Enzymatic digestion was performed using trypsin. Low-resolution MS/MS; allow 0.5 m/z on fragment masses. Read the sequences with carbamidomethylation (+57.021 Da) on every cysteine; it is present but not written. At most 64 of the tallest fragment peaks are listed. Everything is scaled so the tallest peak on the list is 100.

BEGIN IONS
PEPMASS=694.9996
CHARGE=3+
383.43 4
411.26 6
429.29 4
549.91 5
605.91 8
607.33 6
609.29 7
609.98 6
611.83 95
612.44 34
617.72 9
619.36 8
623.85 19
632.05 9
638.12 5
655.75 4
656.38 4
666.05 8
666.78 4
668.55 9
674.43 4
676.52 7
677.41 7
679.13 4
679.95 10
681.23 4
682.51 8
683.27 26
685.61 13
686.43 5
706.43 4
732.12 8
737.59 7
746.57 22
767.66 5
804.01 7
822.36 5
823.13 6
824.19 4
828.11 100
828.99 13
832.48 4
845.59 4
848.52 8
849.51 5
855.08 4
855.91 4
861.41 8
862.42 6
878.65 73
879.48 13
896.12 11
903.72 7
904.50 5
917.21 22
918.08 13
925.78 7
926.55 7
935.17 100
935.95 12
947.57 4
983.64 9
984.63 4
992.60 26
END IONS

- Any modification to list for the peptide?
  Modifications to report: none.

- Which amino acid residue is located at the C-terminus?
  That is lysine (K).

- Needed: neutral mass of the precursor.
  The neutral mass is 2081.977 Da, from (m/z − 1.00728) × 3.

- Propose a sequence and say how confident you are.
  {"VDLTYDYDHLGDSTEVLK": "99%"}

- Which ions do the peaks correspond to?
  676.52 y6, 848.52 y8, 549.91 y10^2, 607.33 y11^2, 746.57 y13^2, 828.11 y14^2, 878.65 y15^2, 935.17 y16^2, 623.85 y16^3, 992.60 y17^2, 429.29 b4, 679.95 y12-H2O^2, 983.64 y17-H2O^2, 411.26 b4-H2O, 849.51 y8 M+1